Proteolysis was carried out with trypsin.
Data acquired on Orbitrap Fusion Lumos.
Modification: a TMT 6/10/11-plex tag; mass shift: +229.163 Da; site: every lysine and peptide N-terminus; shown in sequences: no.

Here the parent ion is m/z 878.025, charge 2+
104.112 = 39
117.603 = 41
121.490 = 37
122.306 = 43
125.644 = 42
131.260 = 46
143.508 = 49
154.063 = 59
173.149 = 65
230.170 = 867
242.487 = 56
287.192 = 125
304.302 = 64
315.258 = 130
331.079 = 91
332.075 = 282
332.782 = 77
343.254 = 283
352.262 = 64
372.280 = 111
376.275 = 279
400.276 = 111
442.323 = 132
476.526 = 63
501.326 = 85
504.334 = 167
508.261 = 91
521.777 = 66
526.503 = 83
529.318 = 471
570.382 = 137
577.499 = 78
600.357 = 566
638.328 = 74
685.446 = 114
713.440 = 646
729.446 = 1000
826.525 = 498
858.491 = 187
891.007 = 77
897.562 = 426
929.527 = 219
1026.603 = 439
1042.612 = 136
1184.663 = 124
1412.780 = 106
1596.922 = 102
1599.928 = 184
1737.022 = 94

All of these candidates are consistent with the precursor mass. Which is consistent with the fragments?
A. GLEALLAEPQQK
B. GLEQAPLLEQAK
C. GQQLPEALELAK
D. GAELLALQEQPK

A, GLEALLAEPQQK. b and y ions matched: 14 for A, 4 for B, 2 for C and 7 for D.

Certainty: 0.99
Annotation: 376.275 is y1 +K, 504.334 is y2 +Q, 729.446 is y4 +PQ, 858.491 is y5 +E, 929.527 is y6 +A, 1042.612 is y7 +L, 287.192 is b1 +G, 400.276 is b2 +L, 529.318 is b3 +E, 600.357 is b4 +A, 713.440 is b5 +L, 826.525 is b6 +L, 897.562 is b7 +A, 1026.603 is b8 +E, 372.280 is a2, 501.326 is a3, 685.446 is a5, 230.170 is intact tag